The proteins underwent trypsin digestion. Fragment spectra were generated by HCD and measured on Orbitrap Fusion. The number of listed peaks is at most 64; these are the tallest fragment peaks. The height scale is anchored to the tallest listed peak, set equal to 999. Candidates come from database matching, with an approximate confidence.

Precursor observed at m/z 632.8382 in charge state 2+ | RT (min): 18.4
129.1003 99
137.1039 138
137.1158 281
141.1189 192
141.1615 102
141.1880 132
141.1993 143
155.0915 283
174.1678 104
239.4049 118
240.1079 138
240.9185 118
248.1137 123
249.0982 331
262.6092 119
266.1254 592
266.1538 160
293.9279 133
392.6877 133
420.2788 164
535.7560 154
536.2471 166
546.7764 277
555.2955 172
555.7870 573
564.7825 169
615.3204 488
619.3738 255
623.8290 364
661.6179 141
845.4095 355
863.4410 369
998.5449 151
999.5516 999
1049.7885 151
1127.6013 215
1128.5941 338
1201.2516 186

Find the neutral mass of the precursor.
1263.662 Da. Working: subtract the proton mass 1.00728 from the m/z, then multiply by 2.

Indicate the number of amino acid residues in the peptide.
The peptide is 10 residues long.

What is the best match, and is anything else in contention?
1. HQK(+8.01)DEAQK(+8.01)EK(+8.01) [0.99]

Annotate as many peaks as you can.
999.5516 (y8), 266.1254 (b2), 555.7870 (b9^2), 863.4410 (y7), 623.8290 (prec-18^2), 845.4095 (b7), 249.0982 (b2-17), 137.1158 (y1-18), 546.7764 (b9-18^2), 619.3738 (y5), 1127.6013 (y9), 555.2955 (y9-18^2), 420.2788 (y3), 266.1538 (y2-18), 248.1137 (b2-18)

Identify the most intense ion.
That peak, m/z 999.5516, is y8: the last 8 residues (KDEAQKEK), charge 1+.